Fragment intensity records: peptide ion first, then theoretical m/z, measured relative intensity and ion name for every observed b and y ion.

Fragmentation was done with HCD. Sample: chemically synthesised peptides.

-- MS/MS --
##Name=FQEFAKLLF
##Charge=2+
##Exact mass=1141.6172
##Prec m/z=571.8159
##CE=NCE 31
166.086  52.00 [y1]
276.134  100.00 [b2]
279.170  23.00 [y2]
405.177  28.00 [b3]
432.734  11.00 [b7++]
489.276  31.01 [b8++]
498.282  6.00 [y8++]
520.349  16.00 [y4]
552.245  6.00 [b4]
591.386  23.00 [y5]
623.282  10.00 [b5]
738.455  23.00 [y6]
751.377  12.00 [b6]
864.461  37.01 [b7]
867.497  50.00 [y7]
977.545  16.00 [b8]
995.556  3.00 [y8]

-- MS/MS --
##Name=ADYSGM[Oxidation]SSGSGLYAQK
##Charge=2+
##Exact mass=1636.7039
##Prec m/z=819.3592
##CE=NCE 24
147.113  29.54 [y1]
187.071  9.09 [b2]
275.171  36.35 [y2]
346.208  79.54 [y3]
350.135  31.81 [b3]
437.167  29.54 [b4]
494.188  11.36 [b5]
509.272  68.16 [y4]
572.769  6.82 [y11++]
601.280  13.64 [y12++]
622.356  9.09 [y5]
641.224  36.35 [b6]
644.796  40.92 [y13++]
679.377  34.08 [y6]
726.327  100.00 [y14++]
728.256  15.91 [b7]
766.409  22.73 [y7]
783.841  6.82 [y15++]
815.288  11.36 [b8]
823.431  68.16 [y8]
872.309  4.54 [b9]
910.463  59.08 [y9]
959.341  6.82 [b10]
997.495  95.46 [y10]
1016.363  2.27 [b11]
1129.447  15.91 [b12]
1144.530  25.00 [y11]
1201.552  63.62 [y12]
1288.584  38.65 [y13]
1292.510  13.64 [b13]
1363.547  9.09 [b14]
1491.606  6.82 [b15]

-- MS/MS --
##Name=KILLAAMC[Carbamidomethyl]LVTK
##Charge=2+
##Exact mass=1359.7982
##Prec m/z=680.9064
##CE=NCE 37
147.113  40.93 [y1]
242.186  31.83 [b2]
248.160  100.00 [y2]
347.229  50.00 [y3]
355.270  36.38 [b3]
460.313  40.93 [y4]
468.354  13.64 [b4]
539.392  9.09 [b5]
610.429  18.19 [b6]
620.344  50.00 [y5]
741.469  18.19 [b7]
751.384  36.38 [y6]
822.421  45.45 [y7]
893.458  77.30 [y8]
901.500  18.19 [b8]
1006.542  50.00 [y9]
1014.584  9.09 [b9]
1119.626  50.00 [y10]
1232.711  9.09 [y11]

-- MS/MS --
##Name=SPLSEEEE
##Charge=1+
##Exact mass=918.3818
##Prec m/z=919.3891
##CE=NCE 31
148.060  37.99 [y1]
185.092  66.99 [b2]
298.176  100.00 [b3]
385.208  60.01 [b4]
514.251  64.99 [b5]
643.293  75.98 [b6]

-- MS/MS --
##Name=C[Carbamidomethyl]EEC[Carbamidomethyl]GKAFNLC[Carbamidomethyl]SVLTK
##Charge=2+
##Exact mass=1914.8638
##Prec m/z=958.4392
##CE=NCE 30
147.113  40.99 [y1]
248.160  100.00 [y2]
290.081  70.02 [b2]
361.245  81.98 [y3]
419.123  64.99 [b3]
460.313  12.00 [y4]
547.345  36.01 [y5]
579.154  32.01 [b4]
605.255  21.00 [b10++]
636.175  10.00 [b5]
707.376  37.99 [y6]
728.786  9.00 [b12++]
749.381  48.00 [y13++]
778.321  8.00 [b13++]
813.903  62.01 [y14++]
820.460  22.00 [y7]
834.863  10.00 [b14++]
835.307  42.99 [b7]
878.424  9.00 [y15++]
885.386  26.00 [b15++]
934.503  37.99 [y8]
982.376  30.00 [b8]
1081.571  75.98 [y9]
1096.419  11.00 [b9]
1152.608  99.02 [y10]
1209.503  23.00 [b10]
1280.703  12.00 [y11]
1337.725  37.01 [y12]
1497.755  23.00 [y13]
1555.634  20.00 [b13]

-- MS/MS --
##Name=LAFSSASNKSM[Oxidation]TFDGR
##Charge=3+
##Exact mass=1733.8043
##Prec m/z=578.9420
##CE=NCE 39
175.119  16.00 [y1]
185.128  39.99 [b2]
232.140  100.00 [y2]
332.197  3.00 [b3]
347.167  15.00 [y3]
479.227  9.00 [y8++]
494.236  16.00 [y4]
536.248  11.00 [y9++]
570.771  2.00 [b11++]
579.764  10.00 [y10++]
595.283  21.00 [y5]
615.283  6.00 [y11++]
658.799  8.00 [y12++]
702.315  11.00 [y13++]
742.319  8.00 [y6]
775.849  3.00 [y14++]
829.351  29.00 [y7]
957.446  7.00 [y8]
1071.489  5.00 [y9]
1158.521  4.00 [y10]

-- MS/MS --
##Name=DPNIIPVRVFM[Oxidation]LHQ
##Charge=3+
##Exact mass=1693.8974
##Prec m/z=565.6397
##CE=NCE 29
147.076  7.00 [y1]
213.087  10.00 [b2]
284.135  5.00 [y2]
327.130  18.01 [b3]
440.214  16.00 [b4]
473.750  1.00 [y7++]
523.284  1.00 [y8++]
553.298  4.00 [b5]
571.811  100.00 [y9++]
628.353  75.98 [y10++]
684.895  23.00 [y11++]
741.916  28.00 [y12++]
1142.614  2.00 [y9]

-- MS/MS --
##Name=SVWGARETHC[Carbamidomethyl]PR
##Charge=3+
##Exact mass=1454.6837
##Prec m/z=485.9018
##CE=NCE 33
175.119  1.00 [y1]
187.108  5.00 [b2]
272.172  2.00 [y2]
432.202  3.00 [y3]
513.749  2.00 [y8++]
542.259  28.00 [y9++]
569.261  1.00 [y4]
635.299  100.00 [y10++]
670.309  1.00 [y5]
684.833  2.00 [y11++]

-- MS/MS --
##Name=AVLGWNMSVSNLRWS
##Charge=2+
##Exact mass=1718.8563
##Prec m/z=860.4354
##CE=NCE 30
171.113  52.98 [b2]
284.197  12.00 [b3]
292.129  8.00 [y2]
341.218  23.00 [b4]
431.233  12.00 [y7++]
448.230  29.00 [y3]
527.298  11.00 [b5]
561.314  14.00 [y4]
641.341  9.00 [b6]
675.357  16.00 [y5]
690.330  4.00 [y11++]
762.389  77.98 [y6]
772.381  7.00 [b7]
775.383  7.00 [y13++]
861.458  50.98 [y7]
948.490  100.00 [y8]
1079.530  50.98 [y9]
1193.573  79.98 [y10]
1379.652  16.00 [y11]
1428.742  3.00 [b13]
1436.674  39.99 [y12]
1549.758  9.00 [y13]

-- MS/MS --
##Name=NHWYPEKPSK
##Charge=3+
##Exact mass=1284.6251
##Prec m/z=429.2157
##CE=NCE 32
147.113  21.00 [y1]
166.102  3.00 [y3++]
230.150  4.00 [y4++]
234.145  28.00 [y2]
252.109  85.01 [b2]
331.198  100.00 [y3]
343.198  26.00 [y6++]
424.729  2.00 [y7++]
438.188  62.01 [b3]
459.293  27.00 [y4]
517.769  2.00 [y8++]
586.298  4.00 [y9++]
588.335  18.01 [y5]
601.252  46.00 [b4]
685.388  56.01 [y6]
827.347  4.00 [b6]
848.451  4.00 [y7]

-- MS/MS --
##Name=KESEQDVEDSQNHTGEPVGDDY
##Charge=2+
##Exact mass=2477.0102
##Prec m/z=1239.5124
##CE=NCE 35
182.081  8.00 [y1]
258.145  20.00 [b2]
297.108  20.00 [y2]
345.177  10.00 [b3]
469.157  9.00 [y4]
474.219  11.00 [b4]
602.278  13.00 [b5]
638.270  4.00 [b11++]
665.278  100.00 [y6]
666.279  11.00 [y12++]
717.305  37.01 [b6]
763.821  4.00 [b13++]
794.320  5.00 [y7]
814.345  6.00 [b14++]
816.373  13.00 [b7]
842.856  4.00 [b15++]
851.342  9.00 [y8]
907.377  12.00 [b16++]
945.416  8.00 [b8]
952.389  4.00 [y9]
955.904  3.00 [b17++]
1005.438  3.00 [b18++]
1060.443  14.00 [b9]
1089.448  10.00 [y10]

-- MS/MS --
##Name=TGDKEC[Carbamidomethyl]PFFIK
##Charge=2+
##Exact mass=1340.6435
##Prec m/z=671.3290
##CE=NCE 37
147.113  100.00 [y1]
159.076  26.00 [b2]
260.197  56.01 [y2]
274.103  18.01 [b3]
346.139  10.00 [b6++]
394.666  13.00 [b7++]
402.198  11.00 [b4]
407.265  33.01 [y3]
468.200  9.00 [b8++]
531.241  17.00 [b5]
534.781  9.00 [y8++]
541.734  2.00 [b9++]
554.334  8.00 [y4]
592.294  3.00 [y9++]
620.805  6.00 [y10++]
651.386  42.99 [y5]
691.272  62.01 [b6]
788.324  3.00 [b7]
811.417  26.00 [y6]
935.393  36.01 [b8]
940.460  24.00 [y7]
1068.555  7.00 [y8]
1082.461  18.99 [b9]
1183.582  4.00 [y9]
1195.545  1.00 [b10]
1240.603  3.00 [y10]